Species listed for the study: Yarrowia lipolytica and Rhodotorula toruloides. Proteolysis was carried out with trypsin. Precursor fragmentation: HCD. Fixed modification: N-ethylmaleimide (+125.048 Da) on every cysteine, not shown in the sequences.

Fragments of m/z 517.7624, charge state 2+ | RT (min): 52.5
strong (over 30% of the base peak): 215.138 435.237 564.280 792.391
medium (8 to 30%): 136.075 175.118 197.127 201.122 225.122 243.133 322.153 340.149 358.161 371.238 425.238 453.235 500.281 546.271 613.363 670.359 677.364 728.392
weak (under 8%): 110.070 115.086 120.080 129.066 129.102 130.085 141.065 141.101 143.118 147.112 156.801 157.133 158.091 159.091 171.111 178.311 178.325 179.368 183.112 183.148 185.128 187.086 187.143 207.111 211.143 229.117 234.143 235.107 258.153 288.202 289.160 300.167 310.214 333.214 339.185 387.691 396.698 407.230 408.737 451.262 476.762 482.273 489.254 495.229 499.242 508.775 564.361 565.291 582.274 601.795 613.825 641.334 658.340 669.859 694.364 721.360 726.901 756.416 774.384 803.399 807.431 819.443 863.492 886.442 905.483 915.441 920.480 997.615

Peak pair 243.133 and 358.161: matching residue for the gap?
A difference of 115.028 is observed; it matches aspartate (D), residue mass 115.027.

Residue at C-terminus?
R (arginine).

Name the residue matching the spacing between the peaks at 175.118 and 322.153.
The step is 147.035; methionine (M) with oxidation has residue mass 147.035 and matches it.

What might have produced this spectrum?
ELDIELM[Oxidation]R (confidence 0.99)

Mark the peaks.
158.09 [y1-NH3], 175.12 [y1], 201.12 [int. LD-CO], 215.14 [a2], 225.12 [b2-H2O], 229.12 [int. LD], 243.13 [b2], 322.15 [y2], 339.19 [y5++], 340.15 [b3-H2O], 358.16 [b3], 371.24 [y3-CH4SO], 387.69 [y6-H2O++], 396.70 [y6++], 435.24 [y3], 453.24 [y7++], 500.28 [y4-CH4SO], 546.27 [y4-H2O], 564.28 [y4], 582.27 [b5-H2O], 613.36 [y5-CH4SO], 677.36 [y5], 728.39 [y6-CH4SO], 774.38 [y6-H2O], 792.39 [y6], 905.48 [y7]